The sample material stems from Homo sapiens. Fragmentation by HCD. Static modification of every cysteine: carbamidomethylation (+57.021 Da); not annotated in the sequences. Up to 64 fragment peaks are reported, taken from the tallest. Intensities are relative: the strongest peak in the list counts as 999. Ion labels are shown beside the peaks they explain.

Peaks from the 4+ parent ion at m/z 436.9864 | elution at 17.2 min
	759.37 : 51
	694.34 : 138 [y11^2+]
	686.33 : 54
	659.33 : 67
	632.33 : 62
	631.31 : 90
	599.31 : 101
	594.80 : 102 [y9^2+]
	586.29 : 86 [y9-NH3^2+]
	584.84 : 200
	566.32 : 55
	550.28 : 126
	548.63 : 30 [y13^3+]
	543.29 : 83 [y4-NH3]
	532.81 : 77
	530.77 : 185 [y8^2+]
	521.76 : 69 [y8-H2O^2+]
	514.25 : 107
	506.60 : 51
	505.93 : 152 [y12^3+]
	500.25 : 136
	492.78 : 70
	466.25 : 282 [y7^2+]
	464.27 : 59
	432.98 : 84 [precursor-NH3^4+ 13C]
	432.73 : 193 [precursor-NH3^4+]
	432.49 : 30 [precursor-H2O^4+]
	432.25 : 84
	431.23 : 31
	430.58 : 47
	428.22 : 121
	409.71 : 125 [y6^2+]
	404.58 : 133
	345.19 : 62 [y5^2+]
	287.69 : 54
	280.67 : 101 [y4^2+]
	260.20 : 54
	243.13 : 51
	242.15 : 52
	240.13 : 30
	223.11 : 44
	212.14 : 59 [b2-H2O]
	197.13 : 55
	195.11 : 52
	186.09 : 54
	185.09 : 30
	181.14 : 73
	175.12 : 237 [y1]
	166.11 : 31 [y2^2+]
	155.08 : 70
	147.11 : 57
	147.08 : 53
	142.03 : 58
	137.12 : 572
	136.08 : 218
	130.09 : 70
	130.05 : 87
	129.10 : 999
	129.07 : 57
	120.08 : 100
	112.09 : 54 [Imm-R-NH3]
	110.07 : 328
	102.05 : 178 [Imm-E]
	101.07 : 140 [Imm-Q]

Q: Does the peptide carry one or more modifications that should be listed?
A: No modifications to list.

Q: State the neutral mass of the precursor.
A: 1743.916 Da, obtained as 4 × (m/z − 1.00728).

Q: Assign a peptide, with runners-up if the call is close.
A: TKKAQQELEEQTRR
Probability: 0.99

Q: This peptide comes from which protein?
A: Moesin (MSN, P26038), residues 358 to 371.